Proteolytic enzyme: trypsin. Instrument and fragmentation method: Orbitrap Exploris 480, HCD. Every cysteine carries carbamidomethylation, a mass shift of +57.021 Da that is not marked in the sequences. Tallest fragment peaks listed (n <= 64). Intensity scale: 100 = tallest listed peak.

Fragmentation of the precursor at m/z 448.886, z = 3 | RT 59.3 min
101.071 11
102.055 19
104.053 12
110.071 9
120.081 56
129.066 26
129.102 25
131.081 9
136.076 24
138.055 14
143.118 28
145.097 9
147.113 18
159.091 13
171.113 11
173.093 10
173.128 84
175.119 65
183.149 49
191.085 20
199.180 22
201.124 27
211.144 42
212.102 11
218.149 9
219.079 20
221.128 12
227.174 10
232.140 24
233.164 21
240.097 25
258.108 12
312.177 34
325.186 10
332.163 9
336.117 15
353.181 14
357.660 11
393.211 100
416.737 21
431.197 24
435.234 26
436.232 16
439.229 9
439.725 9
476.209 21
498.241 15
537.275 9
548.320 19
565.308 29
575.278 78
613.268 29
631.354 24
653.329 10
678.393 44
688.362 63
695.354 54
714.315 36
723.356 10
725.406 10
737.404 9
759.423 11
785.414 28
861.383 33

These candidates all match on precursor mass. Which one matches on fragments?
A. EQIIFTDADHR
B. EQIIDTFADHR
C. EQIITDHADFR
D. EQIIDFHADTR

A = EQIIFTDADHR. b and y ions matched in the spectrum: 9 for A, 6 for B, 4 for C and 4 for D.

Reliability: good, 90%
Fragment annotation: imm. Q = 101.071 | a1 = 102.055 | imm. H = 110.071 | imm. F = 120.081 | y1 = 175.119 | b2-H2O = 240.097 | b2 = 258.108 | y2 = 312.177 | b3-H2O = 353.181 | y6 2+ = 357.660 | y7 2+ = 431.197 | y4 = 498.241 | y5 = 613.268 | y6 = 714.315 | y7 = 861.383
Apparently also in the isolation window: LPIVEDGR (2+, m/z 449.75): b2 = 211.144 | y2 = 232.140 | y4 = 476.209 | y5 = 575.278 | y6 = 688.362 | y7 = 785.414